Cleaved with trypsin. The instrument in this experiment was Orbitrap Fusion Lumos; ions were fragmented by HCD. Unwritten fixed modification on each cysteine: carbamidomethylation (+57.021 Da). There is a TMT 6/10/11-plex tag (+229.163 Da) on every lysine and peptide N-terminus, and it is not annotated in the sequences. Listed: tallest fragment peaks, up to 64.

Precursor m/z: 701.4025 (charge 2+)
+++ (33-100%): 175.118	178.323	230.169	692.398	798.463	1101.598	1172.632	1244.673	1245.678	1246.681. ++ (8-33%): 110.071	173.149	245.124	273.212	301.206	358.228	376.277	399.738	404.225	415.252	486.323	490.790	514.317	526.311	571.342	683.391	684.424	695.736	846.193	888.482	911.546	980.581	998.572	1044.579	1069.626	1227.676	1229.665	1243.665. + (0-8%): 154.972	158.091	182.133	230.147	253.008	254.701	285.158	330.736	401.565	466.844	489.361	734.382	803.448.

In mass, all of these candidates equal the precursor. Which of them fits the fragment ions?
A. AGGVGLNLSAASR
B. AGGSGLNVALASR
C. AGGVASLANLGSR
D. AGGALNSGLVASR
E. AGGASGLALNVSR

Candidate A: AGGVGLNLSAASR. The b and y ion matches total 16 for A, 8 for B, 9 for C, 9 for D and 7 for E.

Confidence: 99%
Fragment assignments:
m/z 158.09: y1-NH3
m/z 175.12: y1
m/z 230.17: whole tag
m/z 245.12: y2-NH3
m/z 273.21: a1
m/z 301.21: b1
m/z 358.23: b2
m/z 404.23: y4
m/z 415.25: b3
m/z 486.32: a4
m/z 514.32: b4
m/z 571.34: b5
m/z 684.42: b6
m/z 692.40: prec-H2O++
m/z 798.46: b7
m/z 888.48: y9
m/z 911.55: b8
m/z 980.58: b9-H2O
m/z 998.57: b9
m/z 1044.58: y11
m/z 1069.63: b10
m/z 1101.60: y12
m/z 1227.68: b12